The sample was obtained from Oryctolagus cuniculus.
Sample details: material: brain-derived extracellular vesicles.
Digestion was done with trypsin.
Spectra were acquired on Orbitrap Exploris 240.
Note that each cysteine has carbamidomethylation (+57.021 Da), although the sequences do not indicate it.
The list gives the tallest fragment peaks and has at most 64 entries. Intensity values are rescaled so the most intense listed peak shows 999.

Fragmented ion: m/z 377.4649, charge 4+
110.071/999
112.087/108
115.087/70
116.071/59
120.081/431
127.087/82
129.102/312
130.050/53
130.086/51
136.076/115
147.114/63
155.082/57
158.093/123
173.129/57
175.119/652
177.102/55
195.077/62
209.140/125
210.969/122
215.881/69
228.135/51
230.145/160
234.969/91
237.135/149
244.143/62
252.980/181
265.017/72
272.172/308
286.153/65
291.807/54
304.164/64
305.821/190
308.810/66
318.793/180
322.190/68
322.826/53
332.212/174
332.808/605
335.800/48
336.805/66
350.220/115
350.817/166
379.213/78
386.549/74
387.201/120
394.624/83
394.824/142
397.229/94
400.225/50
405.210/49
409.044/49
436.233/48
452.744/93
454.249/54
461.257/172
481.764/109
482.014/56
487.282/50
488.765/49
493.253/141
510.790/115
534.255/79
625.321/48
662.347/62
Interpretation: HVLHVQLHRPDR, almost certain
Modifications: none | Elemental formula: C66H107N25O16 | Monoisotopic mass: 1505.8328 Da | Intensity explained: 41% | Cleavages seen: 8 of 11 | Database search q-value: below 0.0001 | Protein's organism: Oryctolagus cuniculus
What each peak is:
110.071	immonium H
175.119	y1
332.212	b3-H2O
461.257	y7^2
237.135	b2
209.140	a2
158.093	y1-NH3
387.201	y3
510.790	y8^2
350.220	b3
112.087	immonium R-NH3
397.229	y6^2
452.744	y7-NH3^2
379.213	int QLH
386.549	y9^3
322.190	b8^3
244.143	b4^2
662.347	y5-H2O
487.282	b4